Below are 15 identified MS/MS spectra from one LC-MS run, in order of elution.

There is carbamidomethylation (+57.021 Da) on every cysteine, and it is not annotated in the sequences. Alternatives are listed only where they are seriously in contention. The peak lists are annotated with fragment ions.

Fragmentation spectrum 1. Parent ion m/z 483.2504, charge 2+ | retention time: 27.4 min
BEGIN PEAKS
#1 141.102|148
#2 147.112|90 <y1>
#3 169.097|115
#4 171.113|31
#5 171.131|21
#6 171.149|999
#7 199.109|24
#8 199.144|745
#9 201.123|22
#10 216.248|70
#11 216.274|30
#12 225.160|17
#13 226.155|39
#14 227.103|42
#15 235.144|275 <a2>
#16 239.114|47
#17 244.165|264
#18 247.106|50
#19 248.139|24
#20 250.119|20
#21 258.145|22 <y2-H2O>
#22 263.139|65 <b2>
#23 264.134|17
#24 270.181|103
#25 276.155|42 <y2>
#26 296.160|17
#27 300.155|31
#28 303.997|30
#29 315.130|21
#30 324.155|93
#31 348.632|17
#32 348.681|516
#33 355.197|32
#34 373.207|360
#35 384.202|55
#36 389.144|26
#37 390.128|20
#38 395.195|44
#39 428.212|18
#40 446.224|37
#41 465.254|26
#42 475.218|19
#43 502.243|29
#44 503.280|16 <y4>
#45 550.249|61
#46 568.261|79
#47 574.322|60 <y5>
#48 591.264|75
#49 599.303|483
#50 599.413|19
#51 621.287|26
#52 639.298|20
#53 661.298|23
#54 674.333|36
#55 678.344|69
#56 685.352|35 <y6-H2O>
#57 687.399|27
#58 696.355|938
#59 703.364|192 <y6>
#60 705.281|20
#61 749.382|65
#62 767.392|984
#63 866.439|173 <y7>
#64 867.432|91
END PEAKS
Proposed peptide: VYEANLEK (strong)
Mass error: -0.3 ppm
Matched intensity: 12%
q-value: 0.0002
Protein match: Arf-GAP with coiled-coil, ANK repeat and PH domain-containing protein (ACAP2, A0AAA9TC46)
Organism: Bos taurus
Probable co-eluting peptide: VVAPPEPEK (2+, m/z 483.27): b2 199.14, b3 270.18, y3 373.21, y5 599.30, y6 696.36, y7 767.39

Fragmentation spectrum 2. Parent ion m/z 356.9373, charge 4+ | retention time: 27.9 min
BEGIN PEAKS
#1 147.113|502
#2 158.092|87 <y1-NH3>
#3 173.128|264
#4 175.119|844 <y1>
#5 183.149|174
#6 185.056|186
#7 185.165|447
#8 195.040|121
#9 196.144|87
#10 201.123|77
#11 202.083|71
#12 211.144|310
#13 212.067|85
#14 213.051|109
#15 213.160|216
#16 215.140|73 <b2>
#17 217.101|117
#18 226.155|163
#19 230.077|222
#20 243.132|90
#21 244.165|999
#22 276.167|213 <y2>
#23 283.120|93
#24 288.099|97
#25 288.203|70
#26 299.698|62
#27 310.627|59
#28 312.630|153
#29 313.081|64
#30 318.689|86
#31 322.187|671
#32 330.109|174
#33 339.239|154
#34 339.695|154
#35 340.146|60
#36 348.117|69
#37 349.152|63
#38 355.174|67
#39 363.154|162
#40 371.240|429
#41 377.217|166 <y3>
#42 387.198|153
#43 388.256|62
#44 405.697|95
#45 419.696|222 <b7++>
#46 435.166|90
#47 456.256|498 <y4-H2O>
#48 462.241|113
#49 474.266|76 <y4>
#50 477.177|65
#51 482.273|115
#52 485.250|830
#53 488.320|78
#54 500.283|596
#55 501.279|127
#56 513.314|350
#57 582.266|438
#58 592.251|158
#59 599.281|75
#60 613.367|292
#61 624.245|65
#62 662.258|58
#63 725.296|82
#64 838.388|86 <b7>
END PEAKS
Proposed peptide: LTHYHEGLPTTR (very strong)
Mass error: -0.5 ppm
Matched intensity: 17%
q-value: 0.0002
Protein match: procollagen-lysine 5-dioxygenase (PLOD3, F1MET0)
Organism: Bos taurus

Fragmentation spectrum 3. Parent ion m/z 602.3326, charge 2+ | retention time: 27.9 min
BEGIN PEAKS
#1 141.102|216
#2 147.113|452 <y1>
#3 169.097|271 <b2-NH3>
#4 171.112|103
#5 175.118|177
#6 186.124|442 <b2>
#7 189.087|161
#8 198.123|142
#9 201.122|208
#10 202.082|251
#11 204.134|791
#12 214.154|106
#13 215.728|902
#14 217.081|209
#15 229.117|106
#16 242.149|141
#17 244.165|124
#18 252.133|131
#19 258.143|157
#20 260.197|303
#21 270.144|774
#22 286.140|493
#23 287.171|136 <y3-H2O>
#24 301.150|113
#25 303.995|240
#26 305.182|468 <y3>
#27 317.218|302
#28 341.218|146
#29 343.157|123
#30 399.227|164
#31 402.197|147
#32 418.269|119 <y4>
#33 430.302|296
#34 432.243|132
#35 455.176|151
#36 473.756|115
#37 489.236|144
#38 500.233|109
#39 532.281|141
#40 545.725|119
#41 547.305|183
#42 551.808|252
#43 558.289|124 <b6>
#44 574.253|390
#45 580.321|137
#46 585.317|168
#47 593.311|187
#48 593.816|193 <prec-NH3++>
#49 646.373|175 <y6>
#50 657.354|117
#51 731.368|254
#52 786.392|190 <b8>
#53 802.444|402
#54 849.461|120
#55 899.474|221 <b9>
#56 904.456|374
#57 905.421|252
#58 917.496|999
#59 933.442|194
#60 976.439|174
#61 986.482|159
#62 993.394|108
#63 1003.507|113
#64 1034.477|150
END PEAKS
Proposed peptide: GKLSGDEVLGTK (strong)
Mass error: -0.0 ppm
Matched intensity: 18%
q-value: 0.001
Protein match: Myelin transcription factor 1 (MYT1, E1BN10)
Organism: Bos taurus

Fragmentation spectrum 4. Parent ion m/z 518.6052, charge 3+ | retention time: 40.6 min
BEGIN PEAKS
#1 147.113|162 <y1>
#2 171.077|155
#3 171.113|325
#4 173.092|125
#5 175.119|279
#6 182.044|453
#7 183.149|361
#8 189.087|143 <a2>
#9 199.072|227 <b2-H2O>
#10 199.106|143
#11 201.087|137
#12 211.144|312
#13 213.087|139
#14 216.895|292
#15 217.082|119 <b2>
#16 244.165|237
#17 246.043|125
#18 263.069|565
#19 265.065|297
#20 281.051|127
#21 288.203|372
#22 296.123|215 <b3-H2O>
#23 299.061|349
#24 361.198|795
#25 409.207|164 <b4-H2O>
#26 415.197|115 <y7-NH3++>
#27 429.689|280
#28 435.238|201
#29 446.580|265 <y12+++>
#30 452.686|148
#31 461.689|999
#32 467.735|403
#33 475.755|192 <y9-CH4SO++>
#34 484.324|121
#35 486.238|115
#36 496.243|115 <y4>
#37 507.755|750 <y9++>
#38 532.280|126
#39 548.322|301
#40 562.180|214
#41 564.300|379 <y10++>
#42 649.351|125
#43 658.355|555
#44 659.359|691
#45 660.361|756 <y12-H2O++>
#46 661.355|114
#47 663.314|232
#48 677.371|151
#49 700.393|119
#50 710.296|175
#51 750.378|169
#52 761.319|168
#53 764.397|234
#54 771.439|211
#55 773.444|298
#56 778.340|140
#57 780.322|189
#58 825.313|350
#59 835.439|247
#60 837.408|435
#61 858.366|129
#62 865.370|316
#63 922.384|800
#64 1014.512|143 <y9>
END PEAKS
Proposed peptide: ESPLLPANHVTM[+15.9949]TK (strong)
Mass error: +1.2 ppm
Matched intensity: 21%
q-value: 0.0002
Protein match: Isoleucine--tRNA ligase, mitochondrial (IARS2, G3MWG4)
Organism: Bos taurus

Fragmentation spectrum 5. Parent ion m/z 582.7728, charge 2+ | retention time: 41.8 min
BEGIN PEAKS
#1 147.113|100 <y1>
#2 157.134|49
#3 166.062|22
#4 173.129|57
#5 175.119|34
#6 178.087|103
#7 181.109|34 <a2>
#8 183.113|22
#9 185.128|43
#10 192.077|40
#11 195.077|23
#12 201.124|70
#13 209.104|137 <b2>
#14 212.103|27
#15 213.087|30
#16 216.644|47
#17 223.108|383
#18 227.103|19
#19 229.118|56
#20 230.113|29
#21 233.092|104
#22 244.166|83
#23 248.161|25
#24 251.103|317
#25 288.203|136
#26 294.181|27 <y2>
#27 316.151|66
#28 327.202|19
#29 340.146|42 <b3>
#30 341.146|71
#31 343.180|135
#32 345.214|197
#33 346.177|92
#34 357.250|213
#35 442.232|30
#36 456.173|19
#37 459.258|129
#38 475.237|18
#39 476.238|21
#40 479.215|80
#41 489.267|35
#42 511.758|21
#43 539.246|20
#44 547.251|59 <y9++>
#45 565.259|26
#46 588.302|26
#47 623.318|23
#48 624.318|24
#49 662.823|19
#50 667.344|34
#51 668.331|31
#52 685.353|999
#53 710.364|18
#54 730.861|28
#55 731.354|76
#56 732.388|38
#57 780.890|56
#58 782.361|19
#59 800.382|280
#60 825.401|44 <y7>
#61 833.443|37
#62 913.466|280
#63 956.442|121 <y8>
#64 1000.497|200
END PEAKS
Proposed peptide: AHMDSESLFK (strong)
Mass error: +2.5 ppm
Matched intensity: 10%
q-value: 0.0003
Protein match: GDP-mannose pyrophosphorylase A (GMPPA, A0A3Q1LUY6)
Organism: Bos taurus
Probable co-eluting peptide: YSLDPENPTK (2+, m/z 582.28): y2 248.16, b2 251.10, y3 345.21, y4 459.26, b4 479.22, y5 588.30, y6 685.35, y7 800.38, y8 913.47, y9 1000.50

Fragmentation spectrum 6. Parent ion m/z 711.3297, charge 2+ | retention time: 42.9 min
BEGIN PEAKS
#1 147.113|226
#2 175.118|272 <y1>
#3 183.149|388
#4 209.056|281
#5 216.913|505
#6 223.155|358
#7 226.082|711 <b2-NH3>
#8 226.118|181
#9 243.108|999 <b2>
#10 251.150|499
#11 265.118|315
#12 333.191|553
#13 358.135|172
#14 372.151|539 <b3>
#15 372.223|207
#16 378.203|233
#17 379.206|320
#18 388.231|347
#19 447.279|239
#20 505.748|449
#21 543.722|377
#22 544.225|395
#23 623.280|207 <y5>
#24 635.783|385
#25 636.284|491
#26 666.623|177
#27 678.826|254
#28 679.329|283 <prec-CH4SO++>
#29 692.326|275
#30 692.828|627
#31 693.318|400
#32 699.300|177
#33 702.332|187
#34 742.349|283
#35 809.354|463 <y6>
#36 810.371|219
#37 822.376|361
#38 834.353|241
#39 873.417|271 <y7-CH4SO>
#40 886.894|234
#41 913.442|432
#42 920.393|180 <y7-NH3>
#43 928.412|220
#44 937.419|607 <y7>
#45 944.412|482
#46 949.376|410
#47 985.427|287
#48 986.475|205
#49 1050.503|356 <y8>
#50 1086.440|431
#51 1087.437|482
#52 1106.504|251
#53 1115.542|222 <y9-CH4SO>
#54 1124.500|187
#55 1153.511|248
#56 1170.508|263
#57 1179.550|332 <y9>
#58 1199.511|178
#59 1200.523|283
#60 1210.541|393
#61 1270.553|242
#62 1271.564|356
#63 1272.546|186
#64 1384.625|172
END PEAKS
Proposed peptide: NQEIQWM[+15.9949]ETAR (very strong)
Mass error: +3.0 ppm
Matched intensity: 25%
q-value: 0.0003
Probable co-eluting peptide: NQDECVIALHDCNGDVNR (3+, m/z 710.31): b3 358.14, y3 388.23, y7 834.35, y8 949.38, y9 1086.44, y11 1270.55

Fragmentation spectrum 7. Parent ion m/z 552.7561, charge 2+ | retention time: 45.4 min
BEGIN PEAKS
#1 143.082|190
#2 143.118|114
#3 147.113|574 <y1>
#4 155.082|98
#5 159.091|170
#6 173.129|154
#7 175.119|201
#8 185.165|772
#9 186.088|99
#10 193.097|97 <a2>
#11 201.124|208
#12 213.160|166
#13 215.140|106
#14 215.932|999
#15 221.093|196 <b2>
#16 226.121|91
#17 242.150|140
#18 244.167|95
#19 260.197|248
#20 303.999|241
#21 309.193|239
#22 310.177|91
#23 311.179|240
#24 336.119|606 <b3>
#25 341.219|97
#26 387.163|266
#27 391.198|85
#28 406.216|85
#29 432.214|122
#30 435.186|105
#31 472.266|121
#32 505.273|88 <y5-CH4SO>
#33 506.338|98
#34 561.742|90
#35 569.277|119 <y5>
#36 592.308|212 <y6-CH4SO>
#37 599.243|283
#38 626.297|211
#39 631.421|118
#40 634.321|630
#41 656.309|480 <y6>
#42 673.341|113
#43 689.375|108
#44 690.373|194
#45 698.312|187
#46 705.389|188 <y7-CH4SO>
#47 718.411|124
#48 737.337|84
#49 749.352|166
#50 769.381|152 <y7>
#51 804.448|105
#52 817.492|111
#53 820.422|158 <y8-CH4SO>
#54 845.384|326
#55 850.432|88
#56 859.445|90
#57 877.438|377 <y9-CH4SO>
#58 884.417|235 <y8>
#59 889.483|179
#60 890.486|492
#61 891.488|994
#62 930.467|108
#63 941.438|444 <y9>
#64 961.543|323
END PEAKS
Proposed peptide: YGDLSAM[+15.9949]GFK (very strong)
Mass error: +1.7 ppm
Matched intensity: 27%
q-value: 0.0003
Protein match: Long-chain-fatty-acid--CoA ligase ACSBG1 (ACSBG1, Q2KHW5)
Organism: Bos taurus
Probable co-eluting peptide: RDDPDVFLK (2+, m/z 552.79): y2 260.20, b3 387.16, b5 599.24, b6 698.31, y6 718.41, b7 845.38

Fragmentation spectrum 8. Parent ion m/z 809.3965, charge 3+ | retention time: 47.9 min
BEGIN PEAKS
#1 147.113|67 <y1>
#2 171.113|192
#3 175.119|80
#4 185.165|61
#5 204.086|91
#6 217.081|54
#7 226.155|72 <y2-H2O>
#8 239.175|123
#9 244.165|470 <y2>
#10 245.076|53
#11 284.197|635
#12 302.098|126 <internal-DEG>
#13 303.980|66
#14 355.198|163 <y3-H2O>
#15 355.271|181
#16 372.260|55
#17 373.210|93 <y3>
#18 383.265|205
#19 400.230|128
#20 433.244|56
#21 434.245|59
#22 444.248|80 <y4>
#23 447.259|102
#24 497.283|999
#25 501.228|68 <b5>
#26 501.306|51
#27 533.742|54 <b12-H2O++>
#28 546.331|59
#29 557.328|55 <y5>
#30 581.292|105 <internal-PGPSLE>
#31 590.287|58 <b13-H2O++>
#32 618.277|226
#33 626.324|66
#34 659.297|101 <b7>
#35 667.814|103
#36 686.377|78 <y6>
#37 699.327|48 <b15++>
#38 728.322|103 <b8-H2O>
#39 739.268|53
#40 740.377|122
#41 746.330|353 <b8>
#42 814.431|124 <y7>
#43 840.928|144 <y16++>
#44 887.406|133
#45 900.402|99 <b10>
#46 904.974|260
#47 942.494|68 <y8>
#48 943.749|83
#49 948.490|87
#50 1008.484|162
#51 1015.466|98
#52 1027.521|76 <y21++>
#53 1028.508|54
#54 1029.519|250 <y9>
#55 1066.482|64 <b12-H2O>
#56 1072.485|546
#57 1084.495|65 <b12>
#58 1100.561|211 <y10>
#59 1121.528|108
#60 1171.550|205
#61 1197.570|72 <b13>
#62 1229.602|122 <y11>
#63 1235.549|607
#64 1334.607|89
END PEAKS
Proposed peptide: KDEGASASPGPSLEASQQELAEPK (very strong)
Mass error: +2.8 ppm
Matched intensity: 35%
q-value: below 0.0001
Protein match: GAGE domain-containing protein (LOC100848555, A0A3Q1MN52)
Organism: Bos taurus
Probable co-eluting peptide: VALVYGQM[+15.9949]NEPPGAR (2+, m/z 809.41): b2 171.11, y1 175.12, b3 284.20, b4 383.27, y4 400.23, y5 497.28, b5 546.33, y6 626.32, y8 887.41, y9 1015.47, y10 1072.49, b10 1121.53, y11 1235.55, y12 1334.61

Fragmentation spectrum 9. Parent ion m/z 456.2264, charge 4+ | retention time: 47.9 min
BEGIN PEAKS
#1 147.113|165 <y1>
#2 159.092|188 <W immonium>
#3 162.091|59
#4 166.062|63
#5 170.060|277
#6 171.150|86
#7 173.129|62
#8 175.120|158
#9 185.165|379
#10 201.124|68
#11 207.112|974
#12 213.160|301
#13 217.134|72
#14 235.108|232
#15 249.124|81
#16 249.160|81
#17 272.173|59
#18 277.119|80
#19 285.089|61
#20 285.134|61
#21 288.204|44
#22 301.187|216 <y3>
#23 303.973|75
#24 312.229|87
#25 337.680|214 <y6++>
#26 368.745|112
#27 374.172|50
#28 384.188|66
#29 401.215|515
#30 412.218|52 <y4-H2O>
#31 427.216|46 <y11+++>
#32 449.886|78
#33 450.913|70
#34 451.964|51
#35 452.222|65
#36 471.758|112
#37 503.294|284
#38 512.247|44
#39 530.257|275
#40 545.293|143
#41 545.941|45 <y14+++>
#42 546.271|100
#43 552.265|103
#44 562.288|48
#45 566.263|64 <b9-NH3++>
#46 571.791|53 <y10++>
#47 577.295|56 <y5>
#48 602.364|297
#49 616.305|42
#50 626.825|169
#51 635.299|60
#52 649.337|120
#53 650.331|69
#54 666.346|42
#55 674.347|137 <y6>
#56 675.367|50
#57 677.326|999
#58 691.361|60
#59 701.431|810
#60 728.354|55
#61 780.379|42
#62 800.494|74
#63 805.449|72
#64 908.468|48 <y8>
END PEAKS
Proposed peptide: WDLQHPHPHPFEPGK (strong)
Mass error: +1.0 ppm
Matched intensity: 13%
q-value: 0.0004
Protein match: Hepatocyte growth factor-like protein (MST1, A0A3Q1LSX3)
Organism: Bos taurus

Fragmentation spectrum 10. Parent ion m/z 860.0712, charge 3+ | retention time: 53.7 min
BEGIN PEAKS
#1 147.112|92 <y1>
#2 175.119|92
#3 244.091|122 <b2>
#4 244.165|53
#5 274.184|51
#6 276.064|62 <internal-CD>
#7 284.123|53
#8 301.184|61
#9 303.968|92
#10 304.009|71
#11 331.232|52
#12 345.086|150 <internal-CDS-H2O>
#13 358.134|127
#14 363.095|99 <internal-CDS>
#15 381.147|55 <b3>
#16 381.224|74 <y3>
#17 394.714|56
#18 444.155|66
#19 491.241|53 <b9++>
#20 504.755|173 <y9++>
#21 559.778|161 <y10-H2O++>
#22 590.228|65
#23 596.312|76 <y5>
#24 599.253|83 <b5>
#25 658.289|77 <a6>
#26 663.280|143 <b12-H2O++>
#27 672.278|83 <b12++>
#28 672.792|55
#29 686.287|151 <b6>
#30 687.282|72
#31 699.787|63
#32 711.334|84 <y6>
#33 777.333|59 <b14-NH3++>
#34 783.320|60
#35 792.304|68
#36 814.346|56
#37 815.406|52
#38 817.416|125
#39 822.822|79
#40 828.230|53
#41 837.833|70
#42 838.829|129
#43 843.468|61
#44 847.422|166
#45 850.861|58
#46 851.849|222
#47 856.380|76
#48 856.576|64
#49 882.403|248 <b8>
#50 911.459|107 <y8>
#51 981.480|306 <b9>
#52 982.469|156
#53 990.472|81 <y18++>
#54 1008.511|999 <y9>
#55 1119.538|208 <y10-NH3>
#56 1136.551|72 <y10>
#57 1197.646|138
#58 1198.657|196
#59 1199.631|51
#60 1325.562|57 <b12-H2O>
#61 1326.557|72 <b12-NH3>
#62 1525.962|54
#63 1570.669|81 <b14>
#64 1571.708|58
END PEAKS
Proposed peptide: NEHFASPVVCDSVQPSLDQSPHK (very strong)
Mass error: -0.0 ppm
Matched intensity: 57%
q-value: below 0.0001
Protein match: RAB11-binding protein RELCH (RELCH, A0A3Q1M6S1)
Organism: Bos taurus

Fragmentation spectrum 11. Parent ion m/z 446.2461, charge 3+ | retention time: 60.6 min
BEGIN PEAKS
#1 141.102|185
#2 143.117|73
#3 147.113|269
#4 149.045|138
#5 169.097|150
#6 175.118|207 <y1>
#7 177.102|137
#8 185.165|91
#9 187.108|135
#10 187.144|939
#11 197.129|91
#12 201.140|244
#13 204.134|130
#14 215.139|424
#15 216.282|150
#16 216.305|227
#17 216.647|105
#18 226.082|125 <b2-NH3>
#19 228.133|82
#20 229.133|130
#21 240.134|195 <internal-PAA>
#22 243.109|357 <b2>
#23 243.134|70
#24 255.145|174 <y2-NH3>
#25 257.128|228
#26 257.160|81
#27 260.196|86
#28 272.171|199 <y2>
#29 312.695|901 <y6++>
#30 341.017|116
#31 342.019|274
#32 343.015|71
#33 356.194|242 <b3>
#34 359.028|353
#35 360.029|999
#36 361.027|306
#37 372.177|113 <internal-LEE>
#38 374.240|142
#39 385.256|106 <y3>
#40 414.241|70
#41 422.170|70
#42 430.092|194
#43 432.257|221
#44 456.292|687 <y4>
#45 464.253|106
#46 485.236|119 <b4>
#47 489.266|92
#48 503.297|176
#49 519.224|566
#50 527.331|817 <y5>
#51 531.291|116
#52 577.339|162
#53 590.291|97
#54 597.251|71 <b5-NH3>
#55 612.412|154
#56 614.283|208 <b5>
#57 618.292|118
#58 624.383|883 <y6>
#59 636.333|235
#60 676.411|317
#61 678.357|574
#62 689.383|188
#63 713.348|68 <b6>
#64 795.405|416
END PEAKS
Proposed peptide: NQLEEVPAALPR (very strong)
Mass error: +1.3 ppm
Matched intensity: 35%
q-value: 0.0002
Protein match: Prolargin (PRELP, Q9GKN8)
Organism: Bos taurus

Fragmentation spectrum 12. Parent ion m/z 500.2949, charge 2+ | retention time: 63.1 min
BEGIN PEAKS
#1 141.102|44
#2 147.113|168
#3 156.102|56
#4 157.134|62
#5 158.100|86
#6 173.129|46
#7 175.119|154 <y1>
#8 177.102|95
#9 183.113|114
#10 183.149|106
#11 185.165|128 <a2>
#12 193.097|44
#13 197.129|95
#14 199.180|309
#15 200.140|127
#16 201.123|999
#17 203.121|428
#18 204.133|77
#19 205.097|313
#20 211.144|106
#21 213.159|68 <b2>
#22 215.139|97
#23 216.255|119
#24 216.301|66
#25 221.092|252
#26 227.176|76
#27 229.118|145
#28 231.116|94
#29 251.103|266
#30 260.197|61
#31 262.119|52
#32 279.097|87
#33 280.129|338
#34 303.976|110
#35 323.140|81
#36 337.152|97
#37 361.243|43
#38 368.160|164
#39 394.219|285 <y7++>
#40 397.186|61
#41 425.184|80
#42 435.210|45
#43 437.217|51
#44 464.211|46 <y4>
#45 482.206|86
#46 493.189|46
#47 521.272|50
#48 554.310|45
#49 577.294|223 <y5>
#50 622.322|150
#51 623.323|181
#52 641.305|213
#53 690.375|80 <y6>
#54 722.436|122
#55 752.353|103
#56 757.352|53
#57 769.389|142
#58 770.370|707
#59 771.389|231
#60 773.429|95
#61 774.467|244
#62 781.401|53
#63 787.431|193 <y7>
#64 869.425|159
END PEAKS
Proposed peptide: LVPLLDSSR (strong)
Mass error: -0.8 ppm
Matched intensity: 12%
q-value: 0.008
Protein match: NAD(+) hydrolase SARM1 (SARM1, E1BIR9)
Organism: Bos taurus
Probable co-eluting peptide: DLFTCTIK (2+, m/z 499.25): y1 147.11, b2 229.12, y2 260.20, y3 361.24, y4 521.27, y5 622.32, y6 769.39

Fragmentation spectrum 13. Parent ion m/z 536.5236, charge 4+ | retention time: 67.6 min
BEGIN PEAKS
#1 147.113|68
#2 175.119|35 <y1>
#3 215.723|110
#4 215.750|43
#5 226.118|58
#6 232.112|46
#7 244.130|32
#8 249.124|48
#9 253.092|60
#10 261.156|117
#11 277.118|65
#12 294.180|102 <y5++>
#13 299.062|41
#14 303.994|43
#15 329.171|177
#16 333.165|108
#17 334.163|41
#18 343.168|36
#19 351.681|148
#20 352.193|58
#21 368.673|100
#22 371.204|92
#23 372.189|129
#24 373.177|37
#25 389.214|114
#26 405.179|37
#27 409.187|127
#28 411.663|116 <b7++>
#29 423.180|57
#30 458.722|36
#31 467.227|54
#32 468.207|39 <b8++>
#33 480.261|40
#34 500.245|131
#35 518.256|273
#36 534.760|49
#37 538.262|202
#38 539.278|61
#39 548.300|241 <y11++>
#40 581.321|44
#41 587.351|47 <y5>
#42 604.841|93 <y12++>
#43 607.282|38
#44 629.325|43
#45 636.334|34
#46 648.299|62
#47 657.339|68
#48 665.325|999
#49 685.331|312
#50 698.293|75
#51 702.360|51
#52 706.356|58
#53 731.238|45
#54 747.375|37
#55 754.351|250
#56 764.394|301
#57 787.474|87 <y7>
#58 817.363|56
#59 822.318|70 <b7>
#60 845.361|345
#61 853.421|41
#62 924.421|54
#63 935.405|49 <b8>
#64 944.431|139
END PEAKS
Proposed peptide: IHHGM[+15.9949]DDLIGGGHSILEGLR (strong)
Mass error: +0.6 ppm
Matched intensity: 13%
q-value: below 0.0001
Protein match: Golgi SNAP receptor complex member 2 (GOSR2, F1N652)
Organism: Bos taurus
Probable co-eluting peptide: TLHDAFCVFEQNK (3+, m/z 536.92): y1 147.11, y2 261.16, y3 389.21, b4 467.23, y4 518.26, b5 538.26, y5 665.33, b6 685.33, y6 764.39, b7 845.36, y7 924.42, b8 944.43

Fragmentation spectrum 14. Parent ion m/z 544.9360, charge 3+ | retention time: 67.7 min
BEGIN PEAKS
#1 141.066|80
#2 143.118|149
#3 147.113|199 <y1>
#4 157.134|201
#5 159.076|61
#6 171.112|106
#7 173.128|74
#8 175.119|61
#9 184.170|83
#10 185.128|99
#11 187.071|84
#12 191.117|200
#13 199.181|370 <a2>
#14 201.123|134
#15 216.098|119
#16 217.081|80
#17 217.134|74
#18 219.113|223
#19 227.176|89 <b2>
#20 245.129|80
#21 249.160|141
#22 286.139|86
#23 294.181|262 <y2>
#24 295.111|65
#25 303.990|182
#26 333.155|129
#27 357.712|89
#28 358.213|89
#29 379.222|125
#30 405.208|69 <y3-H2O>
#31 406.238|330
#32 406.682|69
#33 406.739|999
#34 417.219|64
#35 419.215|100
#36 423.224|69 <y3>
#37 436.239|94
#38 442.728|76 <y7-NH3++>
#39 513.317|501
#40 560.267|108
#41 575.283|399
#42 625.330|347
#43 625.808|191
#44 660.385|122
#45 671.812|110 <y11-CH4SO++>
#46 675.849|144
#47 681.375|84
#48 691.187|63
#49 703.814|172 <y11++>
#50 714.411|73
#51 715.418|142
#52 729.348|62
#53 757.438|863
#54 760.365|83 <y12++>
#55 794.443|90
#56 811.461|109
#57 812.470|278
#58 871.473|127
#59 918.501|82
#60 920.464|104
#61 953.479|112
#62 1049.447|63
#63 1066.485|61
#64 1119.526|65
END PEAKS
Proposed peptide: LLDENM[+15.9949]DHLIEFK (strong)
Mass error: -0.2 ppm
Matched intensity: 15%
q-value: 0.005
Protein match: TBC1 domain family member 8 (TBC1D8, F1N7K9)
Organism: Bos taurus
Probable co-eluting peptide: FANPFPAAVR (2+, m/z 545.30): y1 175.12, b2 219.11, b3 333.16, y5 513.32, y6 660.39, y7 757.44, y8 871.47

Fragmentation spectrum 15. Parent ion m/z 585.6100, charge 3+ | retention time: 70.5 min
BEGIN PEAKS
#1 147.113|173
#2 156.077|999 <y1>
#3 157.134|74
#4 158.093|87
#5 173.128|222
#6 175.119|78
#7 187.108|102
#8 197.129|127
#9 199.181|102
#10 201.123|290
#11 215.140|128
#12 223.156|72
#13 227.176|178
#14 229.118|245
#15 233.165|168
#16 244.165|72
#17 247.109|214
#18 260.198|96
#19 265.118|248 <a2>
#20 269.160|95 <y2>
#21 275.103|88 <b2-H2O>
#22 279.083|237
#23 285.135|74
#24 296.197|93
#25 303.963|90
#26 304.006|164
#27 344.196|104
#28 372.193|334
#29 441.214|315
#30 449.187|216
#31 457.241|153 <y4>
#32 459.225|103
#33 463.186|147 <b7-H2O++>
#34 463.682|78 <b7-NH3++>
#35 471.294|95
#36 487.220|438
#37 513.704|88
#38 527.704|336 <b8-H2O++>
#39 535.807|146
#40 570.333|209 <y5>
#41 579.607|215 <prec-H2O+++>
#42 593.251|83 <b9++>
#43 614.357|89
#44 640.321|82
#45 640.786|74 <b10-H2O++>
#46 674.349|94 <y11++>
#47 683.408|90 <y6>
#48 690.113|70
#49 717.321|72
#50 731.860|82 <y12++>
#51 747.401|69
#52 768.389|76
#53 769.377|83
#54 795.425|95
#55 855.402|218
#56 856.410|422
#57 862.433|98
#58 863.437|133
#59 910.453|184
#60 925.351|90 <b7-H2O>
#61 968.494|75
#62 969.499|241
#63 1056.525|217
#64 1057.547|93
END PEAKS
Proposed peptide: EYDNHFHELLSTLH (very strong)
Mass error: +1.2 ppm
Matched intensity: 30%
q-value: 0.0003
Protein match: Ammonium transporter Rh type A (RHAG, Q9GKN7)
Organism: Bos taurus

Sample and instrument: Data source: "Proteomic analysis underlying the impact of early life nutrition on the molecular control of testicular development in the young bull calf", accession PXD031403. The specimen is from Bos taurus. Recorded for this sample: material: testes parenchyma. The proteins were cleaved with trypsin. The fragmentation method was HCD, and the measurements were made on Q Exactive.